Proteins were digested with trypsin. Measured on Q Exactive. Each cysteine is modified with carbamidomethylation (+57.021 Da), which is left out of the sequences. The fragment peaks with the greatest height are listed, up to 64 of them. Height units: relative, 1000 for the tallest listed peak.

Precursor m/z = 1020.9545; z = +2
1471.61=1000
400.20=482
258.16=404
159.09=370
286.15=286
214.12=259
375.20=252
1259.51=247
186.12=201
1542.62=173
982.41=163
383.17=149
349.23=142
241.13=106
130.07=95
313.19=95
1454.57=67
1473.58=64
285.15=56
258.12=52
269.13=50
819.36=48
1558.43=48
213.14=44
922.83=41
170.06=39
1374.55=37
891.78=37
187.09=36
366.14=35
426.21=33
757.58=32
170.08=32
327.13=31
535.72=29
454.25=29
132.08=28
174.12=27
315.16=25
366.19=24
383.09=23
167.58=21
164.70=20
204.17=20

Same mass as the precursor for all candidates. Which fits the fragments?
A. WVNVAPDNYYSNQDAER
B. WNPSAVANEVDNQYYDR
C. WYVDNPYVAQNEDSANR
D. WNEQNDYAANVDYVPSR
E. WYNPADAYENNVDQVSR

Candidate A, WVNVAPDNYYSNQDAER.

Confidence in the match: very high, 99%
Fragment ions: y12+ 1471.61, b3+ 400.20, a2+ 258.16, W immonium 159.09, b2+ 286.15, internal-VN 214.12, y3+ 375.20, y10+ 1259.51, internal-VN-CO 186.12, y13+ 1542.62, y8+ 982.41, b3-NH3+ 383.17, internal-VNV 313.19, y12-NH3+ 1454.57, internal-NVA 285.15, y7+ 819.36, y11+ 1374.55, internal-PDN 327.13